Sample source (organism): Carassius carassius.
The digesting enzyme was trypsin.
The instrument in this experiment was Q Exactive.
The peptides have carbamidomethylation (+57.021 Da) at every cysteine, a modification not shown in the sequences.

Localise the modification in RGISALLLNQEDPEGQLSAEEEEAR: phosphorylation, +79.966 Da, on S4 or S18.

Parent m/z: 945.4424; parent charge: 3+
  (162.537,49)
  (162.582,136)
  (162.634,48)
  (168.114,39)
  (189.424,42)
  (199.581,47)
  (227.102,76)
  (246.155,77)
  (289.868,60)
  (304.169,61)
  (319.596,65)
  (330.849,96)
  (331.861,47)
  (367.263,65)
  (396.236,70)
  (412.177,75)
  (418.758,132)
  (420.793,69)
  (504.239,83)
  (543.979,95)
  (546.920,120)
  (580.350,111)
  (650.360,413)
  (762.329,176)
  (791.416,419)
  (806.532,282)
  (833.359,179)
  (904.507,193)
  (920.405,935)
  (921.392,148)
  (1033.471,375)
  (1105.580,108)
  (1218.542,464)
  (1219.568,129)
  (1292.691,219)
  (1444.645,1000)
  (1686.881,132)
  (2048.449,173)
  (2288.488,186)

The modification is on S4: RGIS(+79.97)ALLLNQEDPEGQLSAEEEEAR. The observation of y8 at 920.405, y11 at 1218.542 and y13 at 1444.645 is consistent with S4 and inconsistent with S18.

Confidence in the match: 99%
Peak assignments:
227.102: int. PE
246.155: y2
396.236: b4-H3PO4
504.239: y4
580.350: b6-H3PO4
762.329: y6
791.416: b7
806.532: b8-H3PO4
833.359: y7
904.507: b8
920.405: y8
1033.471: y9
1218.542: y11
1292.691: b12-H3PO4
1444.645: y13